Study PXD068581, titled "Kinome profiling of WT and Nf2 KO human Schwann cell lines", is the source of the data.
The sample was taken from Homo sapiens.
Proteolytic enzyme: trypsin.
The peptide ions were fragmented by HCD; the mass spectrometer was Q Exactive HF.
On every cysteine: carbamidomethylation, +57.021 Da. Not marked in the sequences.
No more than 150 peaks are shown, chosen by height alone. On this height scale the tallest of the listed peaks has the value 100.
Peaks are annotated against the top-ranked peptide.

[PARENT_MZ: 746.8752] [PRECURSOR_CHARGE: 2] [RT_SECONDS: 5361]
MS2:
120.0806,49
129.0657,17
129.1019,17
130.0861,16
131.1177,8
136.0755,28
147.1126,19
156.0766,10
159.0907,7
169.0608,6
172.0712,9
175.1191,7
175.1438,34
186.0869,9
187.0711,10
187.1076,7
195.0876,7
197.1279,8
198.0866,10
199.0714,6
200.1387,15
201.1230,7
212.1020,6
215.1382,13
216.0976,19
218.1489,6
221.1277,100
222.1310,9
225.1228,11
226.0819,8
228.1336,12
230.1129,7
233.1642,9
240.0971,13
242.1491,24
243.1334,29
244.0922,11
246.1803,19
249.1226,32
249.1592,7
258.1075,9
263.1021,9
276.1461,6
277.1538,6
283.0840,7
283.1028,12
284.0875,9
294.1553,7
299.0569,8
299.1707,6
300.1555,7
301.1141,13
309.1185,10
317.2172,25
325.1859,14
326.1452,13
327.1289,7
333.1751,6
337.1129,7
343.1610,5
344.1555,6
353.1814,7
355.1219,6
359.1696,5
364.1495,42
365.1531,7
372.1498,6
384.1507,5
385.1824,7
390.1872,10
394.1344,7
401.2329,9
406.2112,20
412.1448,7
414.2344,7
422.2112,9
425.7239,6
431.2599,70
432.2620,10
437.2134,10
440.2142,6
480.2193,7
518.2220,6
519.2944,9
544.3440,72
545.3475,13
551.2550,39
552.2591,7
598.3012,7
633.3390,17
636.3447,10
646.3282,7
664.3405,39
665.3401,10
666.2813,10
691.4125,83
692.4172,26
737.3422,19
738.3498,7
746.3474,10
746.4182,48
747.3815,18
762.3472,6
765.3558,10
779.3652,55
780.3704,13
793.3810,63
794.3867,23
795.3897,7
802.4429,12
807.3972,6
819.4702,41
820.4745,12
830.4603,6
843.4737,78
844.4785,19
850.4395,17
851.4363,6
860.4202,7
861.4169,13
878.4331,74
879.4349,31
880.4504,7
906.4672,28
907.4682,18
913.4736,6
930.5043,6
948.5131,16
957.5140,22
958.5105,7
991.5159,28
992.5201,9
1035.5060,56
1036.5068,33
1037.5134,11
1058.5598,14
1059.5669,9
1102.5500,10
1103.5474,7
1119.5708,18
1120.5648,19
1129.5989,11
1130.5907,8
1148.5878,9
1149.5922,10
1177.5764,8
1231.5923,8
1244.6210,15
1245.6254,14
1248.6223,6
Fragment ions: y1 = 147.1126, y2 = 246.1803, y3 = 406.2112, y4 = 519.2944, y5 = 633.3390, y7 = 843.4737, y8 = 957.5140, y9 = 1058.5598, y10 = 1129.5989, y11 = 1244.6210, b2 = 249.1226, b3 = 364.1495, b8 = 860.4202, y1-18 = 129.1019, y1-17 = 130.0861, b5-18 = 518.2220, a2 = 221.1277, NPL internal = 325.1859, PLNLC internal = 598.3012, imm F = 120.0806, a2 M+1 = 222.1310, b3 M+1 = 365.1531, y7 M+1 = 844.4785, y8 M+1 = 958.5105, y9 M+1 = 1059.5669, y11 M+1 = 1245.6254
Top hit: TFDATNPLNLCVK
How sure: 0.99
Modifications: only the fixed ones
Share of listed intensity explained: 23%
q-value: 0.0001
Protein: Serine/threonine-protein kinase Nek9 (NEK9, Q8TD19)
Location: 250-262
Taxon: Homo sapiens
Order not fixed by the main ion series: T1-F2, P7-L8